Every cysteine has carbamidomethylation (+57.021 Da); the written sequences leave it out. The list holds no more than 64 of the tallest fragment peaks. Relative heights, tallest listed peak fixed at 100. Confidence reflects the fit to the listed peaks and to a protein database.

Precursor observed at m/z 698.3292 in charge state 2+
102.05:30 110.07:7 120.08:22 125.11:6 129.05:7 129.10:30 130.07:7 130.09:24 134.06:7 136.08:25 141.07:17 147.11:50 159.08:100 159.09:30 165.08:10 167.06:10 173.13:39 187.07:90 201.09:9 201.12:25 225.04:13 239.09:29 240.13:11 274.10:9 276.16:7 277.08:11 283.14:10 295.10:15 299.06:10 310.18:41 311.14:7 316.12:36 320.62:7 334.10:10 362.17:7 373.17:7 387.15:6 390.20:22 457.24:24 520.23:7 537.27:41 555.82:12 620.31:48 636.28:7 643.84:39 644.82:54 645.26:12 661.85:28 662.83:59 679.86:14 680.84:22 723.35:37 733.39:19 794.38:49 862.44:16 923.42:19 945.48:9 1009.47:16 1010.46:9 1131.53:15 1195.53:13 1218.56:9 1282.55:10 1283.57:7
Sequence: LSGEM[Oxidation]EIYFYK (prob. 0.99)
Formula: C65H94N12O20S; Calculated mass: 1394.6428 Da; Cleavages seen: 9 of 10; Measured neutral mass: 1394.644 Da; Order taken from the database: G3-E4
What each peak is:
147.11,y1
620.31,y4
310.18,y2
173.13,a2
102.05,imm E
129.10,y1-H2O
201.12,b2
136.08,imm Y
457.24,y3
130.09,y1-NH3
120.08,imm F
733.39,y5
862.44,y6
1009.47,y7
1131.53,y9-CH4SO
1195.53,y9
645.26,b6-H2O
240.13,b3-H2O
334.10,GEM[Oxidation] internal
1282.55,y10
1218.56,y10-CH4SO
274.10,SGE internal
945.48,y7-CH4SO

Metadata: Sample conditions: organism: Arabidopsis thaliana; strain: Columbia; material: native 2D gel piece of submerged culture medium; genotype: wild type; medium: B5 liquid medium with 1% sucrose; extract: in-gel Lys-C/trypsin digest; in-gel activity: highest active spot. Proteins were subjected to digestion with trypsin. Data were collected with HCD fragmentation on Q Exactive.